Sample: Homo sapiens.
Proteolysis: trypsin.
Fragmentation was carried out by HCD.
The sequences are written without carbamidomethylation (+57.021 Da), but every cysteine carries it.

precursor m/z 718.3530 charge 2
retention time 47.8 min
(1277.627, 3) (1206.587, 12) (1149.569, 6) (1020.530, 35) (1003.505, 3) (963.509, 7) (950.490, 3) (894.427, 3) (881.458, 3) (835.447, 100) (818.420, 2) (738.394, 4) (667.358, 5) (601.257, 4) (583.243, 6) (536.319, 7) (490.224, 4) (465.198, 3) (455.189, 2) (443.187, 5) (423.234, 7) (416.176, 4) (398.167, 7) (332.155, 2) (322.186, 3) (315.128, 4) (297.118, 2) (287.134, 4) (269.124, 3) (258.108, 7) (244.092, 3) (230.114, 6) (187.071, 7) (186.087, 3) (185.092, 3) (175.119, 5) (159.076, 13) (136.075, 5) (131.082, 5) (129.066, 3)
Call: SAAGEGQPAMLTFR, probability 0.99
Precursor error: -0.8 ppm; Cleavages seen: 12 of 13; Organism: Homo sapiens
Fragment ions:
129.066	int AG
131.082	a2
159.076	b2
175.119	y1
186.087	int GQ
187.071	int GE
230.114	b3
244.092	int GEG
258.108	int AGE
269.124	b4-H2O
287.134	b4
297.118	int EGQ-H2O
315.128	int EGQ
322.186	y2
398.167	b5-H2O
416.176	b5
423.234	y3
455.189	b6-H2O
536.319	y4
583.243	b7-H2O
601.257	b7
667.358	y5
738.394	y6
818.420	y7-NH3
835.447	y7
963.509	y8
1003.505	y9-NH3
1020.530	y9
1149.569	y10
1206.587	y11
1277.627	y12